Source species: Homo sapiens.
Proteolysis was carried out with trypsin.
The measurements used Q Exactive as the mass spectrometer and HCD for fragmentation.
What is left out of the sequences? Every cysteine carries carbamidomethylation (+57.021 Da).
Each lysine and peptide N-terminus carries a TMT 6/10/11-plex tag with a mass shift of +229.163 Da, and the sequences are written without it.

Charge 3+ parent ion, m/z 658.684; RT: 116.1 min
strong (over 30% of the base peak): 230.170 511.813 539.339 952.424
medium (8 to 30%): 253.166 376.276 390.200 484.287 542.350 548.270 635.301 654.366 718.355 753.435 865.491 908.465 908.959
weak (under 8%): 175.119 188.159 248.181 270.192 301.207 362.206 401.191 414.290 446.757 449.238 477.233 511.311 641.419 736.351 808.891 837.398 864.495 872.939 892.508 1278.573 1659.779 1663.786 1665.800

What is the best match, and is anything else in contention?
{"CSASTTDLRVDYK": 0.99}

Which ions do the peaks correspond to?
230.170 tag ion, 270.192 int(LR), 362.206 a1, 376.276 y1, 390.200 b1, 446.757 y5-17^2, 449.238 a2, 477.233 b2, 484.287 int(DLRV), 511.813 y6^2, 539.339 y2, 548.270 b3, 635.301 b4, 654.366 y3, 718.355 b11^2, 736.351 b5, 753.435 y4, 837.398 b6, 892.508 y5-17, 952.424 b7

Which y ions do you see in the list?
y1, y2, y3, y4 and y6.

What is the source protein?
F-BAR domain only protein 2 (FCHO2, Q0JRZ9), residues 679 to 691.

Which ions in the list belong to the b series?
b1, b2, b3, b4, b5, b6, b7 and b11.

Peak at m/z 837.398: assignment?
m/z: 837.398 | Ion: b6 | Description: the first 6 residues (CSASTT), charge 1+